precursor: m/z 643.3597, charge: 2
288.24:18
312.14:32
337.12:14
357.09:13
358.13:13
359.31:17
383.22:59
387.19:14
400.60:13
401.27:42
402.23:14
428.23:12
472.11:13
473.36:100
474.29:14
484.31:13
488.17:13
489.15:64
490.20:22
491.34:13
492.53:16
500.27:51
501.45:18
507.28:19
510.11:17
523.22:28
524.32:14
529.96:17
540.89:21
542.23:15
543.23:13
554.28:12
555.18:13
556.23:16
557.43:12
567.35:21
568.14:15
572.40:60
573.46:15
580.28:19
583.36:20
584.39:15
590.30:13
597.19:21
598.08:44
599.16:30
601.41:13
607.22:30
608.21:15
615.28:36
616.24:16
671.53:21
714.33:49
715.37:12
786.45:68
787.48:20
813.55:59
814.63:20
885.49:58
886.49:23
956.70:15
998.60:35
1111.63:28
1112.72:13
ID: (fo)-TVTAVDVVNALR
Conf.: 90%
Other candidates: nothing close
Modifications: formylation on the N-terminus
Theoretical neutral mass: 1284.7038 Da
Precursor mass error: +0.8 ppm
Explained intensity: 57%
Cleavages seen: 9 of 11
Source protein: Histone H4 (TCDM_13771, V5BAE8)
Residues: 79-90
Taxon: Trypanosoma cruzi
Neutral mass: 1284.705 Da
Assignments:
288.24 → y2
312.14 → b3-H2O
359.31 → y3
383.22 → b4-H2O
401.27 → b4
402.23 → b4 13C
473.36 → y4
474.29 → y4 13C
500.27 → b5
501.45 → b5 13C
572.40 → y5
573.46 → y5 13C
615.28 → b6
616.24 → b6 13C
671.53 → y6
714.33 → b7
715.37 → b7 13C
786.45 → y7
787.48 → y7 13C
813.55 → b8
814.63 → b8 13C
885.49 → y8
886.49 → y8 13C
956.70 → y9
998.60 → b10
1111.63 → b11
1112.72 → b11 13C

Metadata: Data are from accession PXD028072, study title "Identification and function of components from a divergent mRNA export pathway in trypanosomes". Source species: Trypanosoma cruzi Dm28c. Experimental condition: strain: Dm28c; genotype: wild type. Proteolysis: trypsin. For these measurements the instrument was LTQ Orbitrap XL ETD. Low-resolution MS/MS; allow 0.5 m/z on fragment masses.